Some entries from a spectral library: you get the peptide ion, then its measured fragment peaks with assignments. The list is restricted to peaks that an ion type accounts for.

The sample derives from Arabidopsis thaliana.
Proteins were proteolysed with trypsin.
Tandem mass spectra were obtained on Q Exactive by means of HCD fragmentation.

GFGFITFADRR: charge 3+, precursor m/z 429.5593
120.0811(999) [imm. F];
166.1135(93) [y2^2];
175.1190(200) [y1];
177.1017(748) [a2];
205.0981(176) [b2];
331.2207(105) [y2];
439.7495(164) [y7^2];
513.2795(83) [y8^2];
541.7903(486) [y9^2];
748.3708(120) [y6-NH3]
Reliability: 0.99

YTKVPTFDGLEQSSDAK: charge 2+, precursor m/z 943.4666
130.0865(52) [y1-NH3];
136.0760(141) [imm. Y];
147.1131(72) [y1];
201.1237(76) [y2-NH3];
218.1499(44) [y2];
230.1504(72) [int TK];
237.1239(57) [a2];
265.1183(66) [b2];
375.2010(44) [b3-H2O];
393.2135(178) [b3];
461.2018(57) [int PTFD];
464.2851(88) [a4];
474.2709(241) [b4-H2O];
492.2820(562) [b4];
507.2425(51) [y5];
635.3004(40) [y6];
697.8273(71) [y13^2];
764.3423(60) [y7];
934.4476(203) [y9];
1049.4711(73) [y10];
1297.5919(63) [y12];
1376.6213(97) [y13-H2O];
1394.6461(999) [y13]
Reliability: 0.99

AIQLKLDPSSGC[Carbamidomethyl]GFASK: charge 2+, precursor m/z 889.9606
129.1022(999) [y1-H2O];
130.0867(119) [y1-NH3];
147.1129(154) [y1];
157.1339(184) [a2];
185.1291(149) [b2];
234.1455(83) [y2];
313.1866(533) [b3];
426.2706(125) [b4];
667.4500(128) [b6];
677.3256(93) [y13^2];
782.4757(201) [b7];
979.4269(130) [y10-H2O];
997.4426(846) [y10];
1112.4799(229) [y11];
1225.5551(288) [y12];
1466.7203(87) [y14]
Reliability: 0.99